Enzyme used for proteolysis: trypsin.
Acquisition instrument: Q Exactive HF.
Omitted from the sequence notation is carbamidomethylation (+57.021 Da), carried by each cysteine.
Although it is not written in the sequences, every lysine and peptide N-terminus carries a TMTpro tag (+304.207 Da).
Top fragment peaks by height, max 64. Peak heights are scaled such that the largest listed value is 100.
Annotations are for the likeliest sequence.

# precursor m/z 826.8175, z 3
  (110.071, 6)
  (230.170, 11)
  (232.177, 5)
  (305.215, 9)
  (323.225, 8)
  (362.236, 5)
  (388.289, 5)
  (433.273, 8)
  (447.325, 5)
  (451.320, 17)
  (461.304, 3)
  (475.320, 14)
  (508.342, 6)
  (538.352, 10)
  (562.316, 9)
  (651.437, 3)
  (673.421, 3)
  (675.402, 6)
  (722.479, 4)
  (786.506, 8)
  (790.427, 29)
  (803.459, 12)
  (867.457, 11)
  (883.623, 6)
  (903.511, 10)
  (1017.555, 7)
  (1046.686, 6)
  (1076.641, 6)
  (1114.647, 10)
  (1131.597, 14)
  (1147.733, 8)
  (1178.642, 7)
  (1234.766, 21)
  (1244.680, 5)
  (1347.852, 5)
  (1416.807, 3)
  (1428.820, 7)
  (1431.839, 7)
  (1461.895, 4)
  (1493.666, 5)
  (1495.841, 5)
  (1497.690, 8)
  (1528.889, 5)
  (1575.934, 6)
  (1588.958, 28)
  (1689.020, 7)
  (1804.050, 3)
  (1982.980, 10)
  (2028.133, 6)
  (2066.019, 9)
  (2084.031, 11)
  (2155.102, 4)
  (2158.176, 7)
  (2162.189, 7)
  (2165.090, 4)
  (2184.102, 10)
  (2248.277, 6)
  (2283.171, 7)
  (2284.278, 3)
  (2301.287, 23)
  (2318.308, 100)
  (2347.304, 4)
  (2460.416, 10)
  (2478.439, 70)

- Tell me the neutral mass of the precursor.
  2477.431 Da [(m/z − 1.00728) × 3].

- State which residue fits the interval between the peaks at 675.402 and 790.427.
  Gap 115.025: aspartate (D), residue mass 115.027.

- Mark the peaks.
  451.320 y1 +K; 883.623 y2 +K; 1046.686 y3 +Y; 1147.733 y4 +T; 1234.766 y5 +S; 1347.852 y6 +I; 1461.895 y7 +N; 1575.934 y8 +N; 1689.020 y9 +I; 1804.050 y10 +D; 433.273 b1 +Q; 562.316 b2 +E; 675.402 b3 +L; 790.427 b4 +D; 903.511 b5 +I; 1017.555 b6 +N; 1131.597 b7 +N; 1244.680 b8 +I; 2028.133 b12; 2478.439 precursor; 305.215 intact tag

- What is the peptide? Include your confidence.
  QELDINNISTYKK 99%

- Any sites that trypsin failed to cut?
  The count is 1, after K12.

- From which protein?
  Calbindin (Calb1, P07171), residues 224 to 236.